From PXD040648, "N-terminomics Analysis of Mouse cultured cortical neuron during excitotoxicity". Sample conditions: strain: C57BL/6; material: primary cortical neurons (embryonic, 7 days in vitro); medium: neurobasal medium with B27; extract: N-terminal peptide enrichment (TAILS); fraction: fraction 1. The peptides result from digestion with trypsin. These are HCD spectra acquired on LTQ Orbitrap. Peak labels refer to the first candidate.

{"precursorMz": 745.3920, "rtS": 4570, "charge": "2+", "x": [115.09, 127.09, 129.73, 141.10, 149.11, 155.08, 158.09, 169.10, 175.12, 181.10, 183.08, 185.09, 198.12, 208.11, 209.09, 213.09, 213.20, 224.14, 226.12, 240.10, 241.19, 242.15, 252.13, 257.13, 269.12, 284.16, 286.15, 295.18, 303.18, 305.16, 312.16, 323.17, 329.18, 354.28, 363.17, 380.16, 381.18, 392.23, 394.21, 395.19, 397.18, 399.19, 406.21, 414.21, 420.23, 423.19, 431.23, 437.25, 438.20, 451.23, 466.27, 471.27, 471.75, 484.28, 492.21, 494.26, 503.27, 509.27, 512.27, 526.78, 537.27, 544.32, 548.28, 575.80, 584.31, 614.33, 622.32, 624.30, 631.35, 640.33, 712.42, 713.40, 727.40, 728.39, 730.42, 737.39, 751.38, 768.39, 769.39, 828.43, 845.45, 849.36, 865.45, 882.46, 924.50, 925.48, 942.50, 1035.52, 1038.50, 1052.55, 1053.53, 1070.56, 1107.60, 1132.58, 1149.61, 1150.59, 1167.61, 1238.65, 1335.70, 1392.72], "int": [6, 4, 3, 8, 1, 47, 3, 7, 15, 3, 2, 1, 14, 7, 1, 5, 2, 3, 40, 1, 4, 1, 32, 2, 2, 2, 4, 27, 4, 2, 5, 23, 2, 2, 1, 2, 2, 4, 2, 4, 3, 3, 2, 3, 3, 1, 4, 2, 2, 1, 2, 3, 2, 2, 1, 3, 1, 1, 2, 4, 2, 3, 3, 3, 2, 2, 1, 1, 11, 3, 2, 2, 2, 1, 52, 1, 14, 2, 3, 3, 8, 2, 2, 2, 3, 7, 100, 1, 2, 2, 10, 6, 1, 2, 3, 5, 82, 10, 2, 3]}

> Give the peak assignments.
942.50 [y8] | 1167.61 [y10] | 730.42 [y6] | 155.08 [b2] | 226.12 [internal PQ] | 252.13 [b3] | 295.18 [a4] | 323.17 [b4] | 175.12 [y1] | 198.12 [internal PQ-CO] | 631.35 [y5] | 1053.53 [y9-NH3] | 1238.65 [y11] | 845.45 [y7] | 141.10 [internal PA-CO] | 925.48 [y8-NH3] | 169.10 [internal PA] | 1070.56 [y9] | 213.09 [internal PD] | 312.16 [internal PDV] | 1150.59 [y10-NH3] | 286.15 [y2-NH3] | 392.23 [a5] | 526.78 [y9-H2O++] | 431.23 [y3] | 127.09 [a2] | 303.18 [y2] | 414.21 [y3-NH3] | 828.43 [y7-NH3] | 544.32 [y4] | 420.23 [b5] | 399.19 [internal PDVS] | 548.28 [b6] | 1392.72 [y13] | 924.50 [y8-H2O] | 1149.61 [y10-H2O] | 158.09 [y1-NH3] | 575.80 [y10-NH3++] | 224.14 [a3] | 512.27 [internal PDVSL] | 438.20 [internal PQPD] | 537.27 [internal PQPDV] | 614.33 [y5-NH3] | 584.31 [y10++] | 713.40 [y6-NH3] | 471.75 [y8++] | 394.21 [internal PAPQ] | 257.13 [internal QQ] | 1335.70 [y12] | 1052.55 [y9-H2O] | 329.18 [internal SLQ] | 305.16 [b4-H2O] | 242.15 [internal LQ] | 624.30 [internal PQPDVS] | 185.09 [internal PD-CO]

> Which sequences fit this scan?
PGPAPQPDVSLQQR - 99%

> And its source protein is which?
Rab GTPase-binding effector protein 1 (Rabep1, O35551), residues 4 to 17.

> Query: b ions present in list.
b2, b3, b4, b5 and b6.

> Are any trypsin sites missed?
Zero missed sites.

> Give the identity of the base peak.
The peak at m/z 942.50 is the ion y8, which here means the last 8 residues (PDVSLQQR), charge 1+.